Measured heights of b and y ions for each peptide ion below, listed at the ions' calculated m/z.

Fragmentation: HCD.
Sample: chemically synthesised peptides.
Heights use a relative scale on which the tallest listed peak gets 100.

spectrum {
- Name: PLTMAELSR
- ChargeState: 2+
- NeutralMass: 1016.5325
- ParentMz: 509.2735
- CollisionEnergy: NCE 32
mass  Abundance  ion
175.1190  6.0  y1
211.1441  27.0  b2
262.1510  2.0  y2
312.1918  13.0  b3
375.2350  6.0  y3
443.2323  2.0  b4
504.2776  8.0  y4
575.3148  23.0  y5
706.3552  27.0  y6
807.4029  100.0  y7
920.4870  28.0  y8
}

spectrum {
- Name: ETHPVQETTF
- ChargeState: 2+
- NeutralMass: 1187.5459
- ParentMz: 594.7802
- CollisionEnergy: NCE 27
mass  Abundance  ion
166.0863  100.0  y1
231.0975  3.0  b2
267.1339  91.0  y2
346.6718  4.0  b6^2
368.1565  24.0  b3
411.1931  8.0  b7^2
461.7169  17.0  b8^2
465.2092  2.0  b4
497.2242  2.0  y4
512.2407  8.0  b9^2
564.2776  20.0  b5
625.2828  2.0  y5
692.3362  29.0  b6
821.3788  44.0  b7
922.4265  47.0  b8
1023.4742  27.0  b9
}

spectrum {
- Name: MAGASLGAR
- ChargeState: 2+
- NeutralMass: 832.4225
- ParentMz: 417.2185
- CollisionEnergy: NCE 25
mass  Abundance  ion
175.1190  2.0  y1
203.0849  29.0  b2
260.1064  12.0  b3
303.1775  7.0  y3
331.1435  4.0  b4
351.6983  1.0  y8^2
416.2616  6.0  y4
503.2936  26.0  y5
574.3307  8.0  y6
631.3522  100.0  y7
702.3893  55.0  y8
}

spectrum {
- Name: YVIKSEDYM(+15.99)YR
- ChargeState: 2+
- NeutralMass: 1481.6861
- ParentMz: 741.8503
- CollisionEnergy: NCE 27
mass  Abundance  ion
175.1190  4.0  y1
263.1390  66.0  b2
338.1823  3.0  y2
376.2231  11.0  b3
485.2177  2.0  y3
504.3181  3.0  b4
554.2424  47.0  y8^2
591.3501  7.0  b5
610.7844  61.0  y9^2
648.2810  22.0  y4
660.3187  11.0  y10^2
763.3079  10.0  y5
835.4196  10.0  b7
892.3505  18.0  y6
979.3826  100.0  y7
1107.4775  52.0  y8
1220.5616  28.0  y9
}

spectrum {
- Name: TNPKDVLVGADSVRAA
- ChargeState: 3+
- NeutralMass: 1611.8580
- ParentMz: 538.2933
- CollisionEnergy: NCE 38
mass  Abundance  ion
161.0921  2.0  y2
216.0979  23.0  b2
317.1932  9.0  y3
416.2616  16.0  y4
441.2456  3.0  b4
503.2936  64.0  y5
556.2725  11.0  b5
618.3206  60.0  y6
655.3409  27.0  b6
689.3577  19.0  y7
746.3792  100.0  y8
768.4250  19.0  b7
845.4476  19.0  y9
924.5149  2.0  b9
958.5316  3.0  y10
1057.6000  1.0  y11
1172.6270  2.0  y12
}

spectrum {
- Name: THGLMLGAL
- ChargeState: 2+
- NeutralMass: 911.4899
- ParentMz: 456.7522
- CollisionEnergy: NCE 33
mass  Abundance  ion
132.1019  100.0  y1
203.1390  26.0  y2
239.1139  23.0  b2
260.1605  4.0  y3
296.1353  27.0  b3
355.6863  2.0  b7^2
391.2049  3.0  b8^2
409.2194  36.0  b4
540.2599  43.0  b5
653.3439  14.0  b6
710.3654  62.0  b7
781.4025  25.0  b8
}

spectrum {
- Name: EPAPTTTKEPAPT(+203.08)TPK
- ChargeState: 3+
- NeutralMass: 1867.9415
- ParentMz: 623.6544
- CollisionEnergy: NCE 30
mass  Abundance  ion
147.1128  7.0  y1
227.1026  2.0  b2
244.1656  100.0  y2
298.1397  2.0  b3
345.2133  16.0  y3
586.3139  2.0  y9^2
597.2878  2.0  b6
636.8377  3.0  y10^2
786.4118  2.0  y13^2
826.4305  10.0  b8
955.4731  1.0  b9
1043.5255  2.0  y8
1171.6205  5.0  y9
1272.6682  2.0  y10
}